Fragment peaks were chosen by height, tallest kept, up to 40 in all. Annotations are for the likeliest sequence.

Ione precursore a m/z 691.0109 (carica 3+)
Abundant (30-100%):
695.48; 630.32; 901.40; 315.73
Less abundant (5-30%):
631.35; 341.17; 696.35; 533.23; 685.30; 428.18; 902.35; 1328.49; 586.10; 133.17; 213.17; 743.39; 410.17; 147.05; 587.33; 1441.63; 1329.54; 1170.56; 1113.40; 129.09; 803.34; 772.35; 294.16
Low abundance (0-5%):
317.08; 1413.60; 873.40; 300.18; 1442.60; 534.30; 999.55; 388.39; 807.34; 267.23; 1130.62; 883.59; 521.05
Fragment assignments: a1 129.09 | y5++ 267.23 | y6++ 315.73 | y5 533.23 | y5 iso1 534.30 | b5 or y11++ 586.10 | y6 630.32 | y6 iso1 631.35 | b6 685.30 | b7 772.35 | a8 873.40 | b8 901.40 | b8 iso1 902.35 | b10 1113.40 | y11 1170.56 | b12 1328.49 | b12 iso1 1329.54 | b13 1441.63 | b13 iso1 1442.60
Sequences that fit:
1. RDVNTVSEPDSQIPPGFRG: fairly confident, 90%
Matched intensity: 54%; Bond coverage: 7 of 18; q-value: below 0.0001; Neutral mass: 2070.011 Da

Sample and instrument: Digestion of the proteins employed trypsin. Mass spectrometer: Orbitrap Fusion. Fragmentation method: HCD. Low-resolution MS/MS; allow 0.5 m/z on fragment masses.